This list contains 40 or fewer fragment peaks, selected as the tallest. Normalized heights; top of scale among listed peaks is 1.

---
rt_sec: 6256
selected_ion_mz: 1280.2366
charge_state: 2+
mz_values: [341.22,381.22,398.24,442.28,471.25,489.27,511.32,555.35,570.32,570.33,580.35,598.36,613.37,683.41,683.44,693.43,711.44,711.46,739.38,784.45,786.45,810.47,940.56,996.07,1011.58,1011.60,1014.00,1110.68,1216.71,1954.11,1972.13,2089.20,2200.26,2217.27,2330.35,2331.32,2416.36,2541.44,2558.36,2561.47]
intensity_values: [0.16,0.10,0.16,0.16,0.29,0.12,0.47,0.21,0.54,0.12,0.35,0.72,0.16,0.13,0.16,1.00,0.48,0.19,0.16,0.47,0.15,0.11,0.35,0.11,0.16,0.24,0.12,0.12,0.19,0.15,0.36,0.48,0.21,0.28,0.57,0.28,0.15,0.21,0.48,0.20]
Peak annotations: y4 (471.25) | y5 +V (570.32) | y6 +I (683.41) | y7 +T (784.45) | y9 +GV (940.56) | y10 +A (1011.58) | b4 (398.24) | b5 +I (511.32) | b6 +S (598.36) | b7 +L (711.44) | b22 (2089.20) | b23 +Q (2217.27) | b24 +L (2330.35) | b4-NH3 (381.22) | b6-H2O (580.35) | b7-H2O (693.43) | b21-H2O (1972.13) | b23-NH3 (2200.26) | a7 (683.44) | int(IVQ) (341.22)
First choice: IVNAISLPAQSAGNLVAGVTIVQLT(-h2o)Q
Confidence: doubtful

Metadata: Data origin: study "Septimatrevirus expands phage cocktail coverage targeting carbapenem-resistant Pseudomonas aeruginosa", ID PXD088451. Protein cleavage by trypsin. The mass spectrometer was timsTOF HT.